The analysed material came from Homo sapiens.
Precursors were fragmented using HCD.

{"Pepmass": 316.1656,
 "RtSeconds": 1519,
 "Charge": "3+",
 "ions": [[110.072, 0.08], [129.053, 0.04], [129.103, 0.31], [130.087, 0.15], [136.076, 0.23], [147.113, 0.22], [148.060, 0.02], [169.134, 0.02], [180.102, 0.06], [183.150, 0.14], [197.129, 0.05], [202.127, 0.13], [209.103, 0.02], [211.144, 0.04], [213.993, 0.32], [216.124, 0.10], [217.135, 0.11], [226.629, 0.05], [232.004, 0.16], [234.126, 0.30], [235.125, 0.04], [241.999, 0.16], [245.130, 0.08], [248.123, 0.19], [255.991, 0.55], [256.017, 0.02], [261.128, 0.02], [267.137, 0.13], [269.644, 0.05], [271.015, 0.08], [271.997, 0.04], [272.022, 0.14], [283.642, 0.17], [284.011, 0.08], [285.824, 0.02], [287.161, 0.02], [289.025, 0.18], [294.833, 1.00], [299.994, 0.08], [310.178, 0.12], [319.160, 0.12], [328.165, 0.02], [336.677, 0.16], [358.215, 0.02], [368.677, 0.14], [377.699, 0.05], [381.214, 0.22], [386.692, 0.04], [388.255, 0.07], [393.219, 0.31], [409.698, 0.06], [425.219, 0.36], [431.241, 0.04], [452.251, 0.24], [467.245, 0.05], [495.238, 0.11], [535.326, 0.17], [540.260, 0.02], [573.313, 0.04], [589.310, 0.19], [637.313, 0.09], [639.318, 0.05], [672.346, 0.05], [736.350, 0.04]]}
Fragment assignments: 294.833: prec-64(3+); 425.219: y7(2+); 393.219: y7-64(2+); 129.103: y1-18; 452.251: y4; 136.076: immonium Y; 381.214: y3; 147.113: y1; 248.123: b4(2+); 589.310: y5; 283.642: b5(2+); 336.677: y6-64(2+); 130.087: y1-17; 368.677: y6(2+); 183.150: a2; 319.160: b6(2+); 310.178: y2; 495.238: b4; 637.313: b6; 110.072: immonium H; 672.346: y6-64; 467.245: a4; 226.629: y4(2+); 431.241: b4-64; 736.350: y6; 211.144: b2; 573.313: b6-64
Putative peptide: PLM[+15.9949]HAAYK [firm, 99%]
Formula: C43H67N11O11S | Share of listed intensity explained: 58% | Organism: Homo sapiens